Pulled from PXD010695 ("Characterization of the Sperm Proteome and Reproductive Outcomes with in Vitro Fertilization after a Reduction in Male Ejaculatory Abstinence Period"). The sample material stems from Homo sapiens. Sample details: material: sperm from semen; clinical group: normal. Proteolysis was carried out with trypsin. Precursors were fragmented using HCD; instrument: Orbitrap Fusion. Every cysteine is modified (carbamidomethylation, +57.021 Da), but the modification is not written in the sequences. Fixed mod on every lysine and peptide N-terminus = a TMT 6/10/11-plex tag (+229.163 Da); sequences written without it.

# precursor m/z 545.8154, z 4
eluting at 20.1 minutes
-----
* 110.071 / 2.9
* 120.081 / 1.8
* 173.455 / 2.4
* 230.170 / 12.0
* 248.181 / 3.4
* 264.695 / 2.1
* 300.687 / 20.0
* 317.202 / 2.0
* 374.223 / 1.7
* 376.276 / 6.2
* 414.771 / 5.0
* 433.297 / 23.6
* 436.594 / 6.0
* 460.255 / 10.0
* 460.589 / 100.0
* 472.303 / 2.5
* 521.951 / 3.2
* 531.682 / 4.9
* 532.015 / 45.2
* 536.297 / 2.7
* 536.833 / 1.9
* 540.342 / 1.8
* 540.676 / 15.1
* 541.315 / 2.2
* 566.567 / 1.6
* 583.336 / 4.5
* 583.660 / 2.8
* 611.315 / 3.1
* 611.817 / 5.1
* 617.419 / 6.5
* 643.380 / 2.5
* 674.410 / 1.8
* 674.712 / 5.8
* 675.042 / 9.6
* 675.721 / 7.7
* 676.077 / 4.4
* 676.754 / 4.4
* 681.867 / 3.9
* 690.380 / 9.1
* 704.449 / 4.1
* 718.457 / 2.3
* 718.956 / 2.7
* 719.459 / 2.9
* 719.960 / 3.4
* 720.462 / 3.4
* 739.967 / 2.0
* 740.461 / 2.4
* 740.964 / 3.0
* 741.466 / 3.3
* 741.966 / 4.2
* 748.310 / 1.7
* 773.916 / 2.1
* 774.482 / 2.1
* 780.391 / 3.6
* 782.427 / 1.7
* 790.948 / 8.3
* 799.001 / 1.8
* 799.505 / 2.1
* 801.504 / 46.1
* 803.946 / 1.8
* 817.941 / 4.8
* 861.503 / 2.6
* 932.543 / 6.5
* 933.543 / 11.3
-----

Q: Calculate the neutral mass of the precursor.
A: Evaluating 4 × (m/z − 1.00728) gives 2179.232 Da.

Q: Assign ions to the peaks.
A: [(376.276, "y1"), (433.297, "y2"), (617.419, "y4"), (704.449, "y5"), (801.504, "y6"), (790.948, "y10++"), (300.687, "b3++"), (374.223, "b4++"), (690.380, "b7++"), (460.589, "b7+++"), (782.427, "b9++"), (521.951, "b9+++"), (817.941, "b10++"), (583.336, "b3-NH3"), (681.867, "b7-NH3++"), (773.916, "b9-NH3++"), (541.315, "precursor-H2O++++"), (780.391, "int(DFCK)"), (120.081, "imm. F"), (230.170, "tag ion")]

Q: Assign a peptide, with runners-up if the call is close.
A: RVDFCKDPSAIGK
Conf.: 0.99

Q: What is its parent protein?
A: Caspase-6 (CASP6, P55212), residues 260 to 272.

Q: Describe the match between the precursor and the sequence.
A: The calculated m/z comes out at 545.8171, for an error of -3.1 ppm.

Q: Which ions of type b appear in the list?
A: b3, b4, b7, b9 and b10.